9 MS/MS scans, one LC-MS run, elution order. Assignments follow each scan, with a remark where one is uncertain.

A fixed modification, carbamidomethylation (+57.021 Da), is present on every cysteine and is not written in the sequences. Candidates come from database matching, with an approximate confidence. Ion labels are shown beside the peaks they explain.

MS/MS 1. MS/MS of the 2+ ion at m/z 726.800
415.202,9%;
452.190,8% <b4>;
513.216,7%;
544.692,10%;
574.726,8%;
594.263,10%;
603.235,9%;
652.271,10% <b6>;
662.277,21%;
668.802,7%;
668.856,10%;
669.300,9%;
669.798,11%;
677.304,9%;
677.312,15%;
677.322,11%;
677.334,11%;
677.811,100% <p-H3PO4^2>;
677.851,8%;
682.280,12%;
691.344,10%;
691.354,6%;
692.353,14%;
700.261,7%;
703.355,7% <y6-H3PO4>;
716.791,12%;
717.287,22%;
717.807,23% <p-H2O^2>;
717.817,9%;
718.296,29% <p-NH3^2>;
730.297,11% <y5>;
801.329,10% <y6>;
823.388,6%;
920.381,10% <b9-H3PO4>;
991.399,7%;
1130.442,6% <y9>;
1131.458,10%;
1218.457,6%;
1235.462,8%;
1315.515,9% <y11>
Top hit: HGQEEAAQS[Phospho]PYR - possible; or HGQEEAAQSPY[Phospho]R - possible
Same sequence; the site is what is uncertain.

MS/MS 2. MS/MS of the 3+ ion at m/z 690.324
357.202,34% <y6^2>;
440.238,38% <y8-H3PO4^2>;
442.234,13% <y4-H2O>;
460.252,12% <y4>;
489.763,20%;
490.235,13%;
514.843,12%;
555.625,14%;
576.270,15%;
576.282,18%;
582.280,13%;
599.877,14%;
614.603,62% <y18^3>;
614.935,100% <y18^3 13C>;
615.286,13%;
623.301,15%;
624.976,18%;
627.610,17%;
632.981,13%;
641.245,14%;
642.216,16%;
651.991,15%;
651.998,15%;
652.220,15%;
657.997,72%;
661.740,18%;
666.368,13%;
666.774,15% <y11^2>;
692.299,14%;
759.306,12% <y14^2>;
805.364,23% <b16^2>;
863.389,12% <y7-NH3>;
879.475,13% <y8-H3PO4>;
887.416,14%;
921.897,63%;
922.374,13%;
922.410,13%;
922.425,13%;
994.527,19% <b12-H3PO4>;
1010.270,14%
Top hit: VKPVGAAGGSST[Phospho]PS[Phospho]PRPSTR - possible; or VKPVGAAGGS[Phospho]STPS[Phospho]PRPSTR - unlikely; or VKPVGAAGGSS[Phospho]TPS[Phospho]PRPSTR - unlikely
Same sequence; the site is what is uncertain.

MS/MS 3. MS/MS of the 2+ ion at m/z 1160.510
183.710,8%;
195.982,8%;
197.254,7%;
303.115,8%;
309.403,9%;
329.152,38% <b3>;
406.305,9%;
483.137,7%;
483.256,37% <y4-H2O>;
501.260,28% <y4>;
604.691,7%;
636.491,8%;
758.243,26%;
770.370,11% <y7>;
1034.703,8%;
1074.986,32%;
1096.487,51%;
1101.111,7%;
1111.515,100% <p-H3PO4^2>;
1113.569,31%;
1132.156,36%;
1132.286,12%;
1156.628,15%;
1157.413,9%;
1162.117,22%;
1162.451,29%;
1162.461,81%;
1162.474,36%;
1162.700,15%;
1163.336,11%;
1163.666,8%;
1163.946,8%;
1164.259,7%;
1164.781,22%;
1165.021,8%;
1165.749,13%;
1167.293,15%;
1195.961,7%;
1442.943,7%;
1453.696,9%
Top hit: GDREEEVERPVSS[Phospho]PGDPEQK - possible; or GDREEEVERPVS[Phospho]SPGDPEQK - unlikely
Same sequence; the site is what is uncertain.

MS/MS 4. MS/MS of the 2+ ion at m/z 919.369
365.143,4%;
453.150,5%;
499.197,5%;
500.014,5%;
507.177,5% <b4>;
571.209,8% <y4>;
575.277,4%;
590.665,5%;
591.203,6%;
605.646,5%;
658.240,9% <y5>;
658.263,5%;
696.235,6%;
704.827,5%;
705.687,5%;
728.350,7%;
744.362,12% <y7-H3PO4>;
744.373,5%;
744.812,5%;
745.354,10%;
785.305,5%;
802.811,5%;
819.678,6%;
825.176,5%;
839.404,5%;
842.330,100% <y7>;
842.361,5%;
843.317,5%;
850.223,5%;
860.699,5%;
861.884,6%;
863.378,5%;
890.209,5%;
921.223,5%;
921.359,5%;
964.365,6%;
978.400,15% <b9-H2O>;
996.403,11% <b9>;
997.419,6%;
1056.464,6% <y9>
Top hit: MSQCTSSTIPSSS[Phospho]QEK - possible; or MSQCTSSTIPSS[Phospho]SQEK - unlikely; or MSQCTSSTIPS[Phospho]SSQEK - unlikely
Same sequence; the site is what is uncertain.

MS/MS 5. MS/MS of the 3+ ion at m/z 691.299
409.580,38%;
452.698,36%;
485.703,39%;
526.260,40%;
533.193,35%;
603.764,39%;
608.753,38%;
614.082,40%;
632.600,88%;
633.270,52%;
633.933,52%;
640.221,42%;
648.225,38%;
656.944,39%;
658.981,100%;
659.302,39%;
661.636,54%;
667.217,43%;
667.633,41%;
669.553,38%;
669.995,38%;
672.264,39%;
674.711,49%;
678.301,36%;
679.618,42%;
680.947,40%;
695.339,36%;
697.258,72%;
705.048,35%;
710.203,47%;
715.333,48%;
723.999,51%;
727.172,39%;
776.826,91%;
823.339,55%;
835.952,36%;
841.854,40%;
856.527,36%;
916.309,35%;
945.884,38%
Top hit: SRSSHSLPS[Phospho]EAS[Phospho]SQPQVK - unlikely; or SRSSHS[Phospho]LPSEAS[Phospho]SQPQVK - unlikely; or SRSSHSLPSEAS[Phospho]S[Phospho]QPQVK - unlikely; or SRSSHSLPS[Phospho]EASS[Phospho]QPQVK - unlikely
Same sequence; the site is what is uncertain.

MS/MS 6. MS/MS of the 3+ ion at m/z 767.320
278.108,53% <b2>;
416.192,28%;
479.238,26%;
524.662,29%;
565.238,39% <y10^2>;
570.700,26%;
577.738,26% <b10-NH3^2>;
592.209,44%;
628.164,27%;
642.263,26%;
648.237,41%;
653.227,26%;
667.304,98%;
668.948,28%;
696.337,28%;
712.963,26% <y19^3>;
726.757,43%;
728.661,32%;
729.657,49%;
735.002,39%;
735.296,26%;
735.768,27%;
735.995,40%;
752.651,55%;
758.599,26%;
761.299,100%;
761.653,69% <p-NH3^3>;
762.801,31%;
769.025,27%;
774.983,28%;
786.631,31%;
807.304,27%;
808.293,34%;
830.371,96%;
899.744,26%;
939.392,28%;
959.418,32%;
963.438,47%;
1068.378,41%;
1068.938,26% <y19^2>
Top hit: YNTEGRVS[Phospho]PSPSQES[Phospho]LSSSK - unlikely; or YNTEGRVSPS[Phospho]PSQES[Phospho]LSSSK - unlikely; or YNTEGRVS[Phospho]PSPS[Phospho]QESLSSSK - unlikely
Same sequence; the site is what is uncertain.

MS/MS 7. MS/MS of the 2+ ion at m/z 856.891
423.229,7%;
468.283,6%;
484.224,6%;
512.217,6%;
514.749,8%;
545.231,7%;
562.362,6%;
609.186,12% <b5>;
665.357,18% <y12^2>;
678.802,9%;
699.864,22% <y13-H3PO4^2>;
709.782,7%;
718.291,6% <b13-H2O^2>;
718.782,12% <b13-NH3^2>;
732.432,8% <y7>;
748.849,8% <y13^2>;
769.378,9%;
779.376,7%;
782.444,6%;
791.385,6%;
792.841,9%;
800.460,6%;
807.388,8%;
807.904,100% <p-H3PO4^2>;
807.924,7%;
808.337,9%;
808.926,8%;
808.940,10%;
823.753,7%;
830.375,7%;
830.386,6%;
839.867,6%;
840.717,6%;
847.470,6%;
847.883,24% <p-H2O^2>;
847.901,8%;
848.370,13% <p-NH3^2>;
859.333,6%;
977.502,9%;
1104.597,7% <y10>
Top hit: SES[Phospho]PQKEDGLSSQLK - probable

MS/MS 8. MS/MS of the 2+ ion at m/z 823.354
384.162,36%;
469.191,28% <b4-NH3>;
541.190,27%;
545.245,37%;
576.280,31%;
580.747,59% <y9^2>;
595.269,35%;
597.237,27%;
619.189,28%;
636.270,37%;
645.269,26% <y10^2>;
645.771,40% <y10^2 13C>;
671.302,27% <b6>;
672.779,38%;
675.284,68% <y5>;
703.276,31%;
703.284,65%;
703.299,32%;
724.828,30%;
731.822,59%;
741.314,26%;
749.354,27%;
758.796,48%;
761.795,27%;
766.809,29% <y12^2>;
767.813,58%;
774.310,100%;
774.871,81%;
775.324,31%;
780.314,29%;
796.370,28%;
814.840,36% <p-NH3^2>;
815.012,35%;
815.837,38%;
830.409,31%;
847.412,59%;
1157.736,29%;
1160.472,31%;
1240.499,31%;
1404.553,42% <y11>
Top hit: LQDEANYHLY[Phospho]GSR - probable; or LQDEANY[Phospho]HLYGSR - unlikely
Same sequence; the site is what is uncertain.

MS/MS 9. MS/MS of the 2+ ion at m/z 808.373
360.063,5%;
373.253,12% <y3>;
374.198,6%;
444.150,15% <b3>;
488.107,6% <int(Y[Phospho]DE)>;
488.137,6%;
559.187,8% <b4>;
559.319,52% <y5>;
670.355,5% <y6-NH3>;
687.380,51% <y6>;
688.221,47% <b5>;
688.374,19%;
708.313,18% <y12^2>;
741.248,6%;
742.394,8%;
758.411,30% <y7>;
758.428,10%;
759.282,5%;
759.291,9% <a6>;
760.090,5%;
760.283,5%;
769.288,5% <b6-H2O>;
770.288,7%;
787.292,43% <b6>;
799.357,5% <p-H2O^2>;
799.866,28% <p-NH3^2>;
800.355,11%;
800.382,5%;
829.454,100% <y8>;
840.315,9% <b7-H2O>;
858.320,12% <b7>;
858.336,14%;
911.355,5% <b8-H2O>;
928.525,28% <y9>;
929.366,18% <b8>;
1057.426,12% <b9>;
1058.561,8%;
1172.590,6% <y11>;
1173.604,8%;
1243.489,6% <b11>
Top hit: SLY[Phospho]DEVAAQGEVVR - confident

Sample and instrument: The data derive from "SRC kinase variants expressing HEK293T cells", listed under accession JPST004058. Origin (species): Homo sapiens. Sample conditions: strain: HEK293T; material: cell lysate; extract: TiO2 phosphopeptide enrichment. Protease for the digest: trypsin.